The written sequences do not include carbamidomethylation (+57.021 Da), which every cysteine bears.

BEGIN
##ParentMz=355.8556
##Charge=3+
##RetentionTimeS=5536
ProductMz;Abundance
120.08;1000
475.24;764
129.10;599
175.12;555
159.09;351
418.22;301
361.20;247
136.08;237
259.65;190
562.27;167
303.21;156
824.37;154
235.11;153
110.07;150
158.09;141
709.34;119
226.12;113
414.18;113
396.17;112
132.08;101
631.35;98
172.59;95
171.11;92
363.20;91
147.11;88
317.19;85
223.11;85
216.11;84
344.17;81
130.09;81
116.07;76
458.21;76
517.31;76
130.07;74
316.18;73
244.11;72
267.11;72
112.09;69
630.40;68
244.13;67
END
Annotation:
175.12 → y1
361.20 → y2
418.22 → y3
475.24 → y4
562.27 → y5
709.34 → y6
824.37 → y7
158.09 → y1-NH3
344.17 → y2-NH3
172.59 → y2-NH3++
458.21 → y4-NH3
244.13 → b4-NH3++
216.11 → int(GW-CO)
235.11 → int(FS)
244.11 → int(GW)
112.09 → immonium R-NH3
120.08 → immonium F
159.09 → immonium W
Match: LKDFSGGWR, near certain, 98%
Molecular formula: C49H72N14O13; Monoisotopic mass: 1064.5403 Da; Matched intensity: 61%; Bonds covered: 7 of 8; Protein match: ATP-binding cassette sub-family F member 2 (ABCF2, Q9UG63); Position in protein: 226-234; Observed mass: 1064.545 Da

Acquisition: The analysed material came from Homo sapiens. Sample details: material: cell line; strain: OVCA433. The proteins had been digested by trypsin. The peptide ions were fragmented by HCD.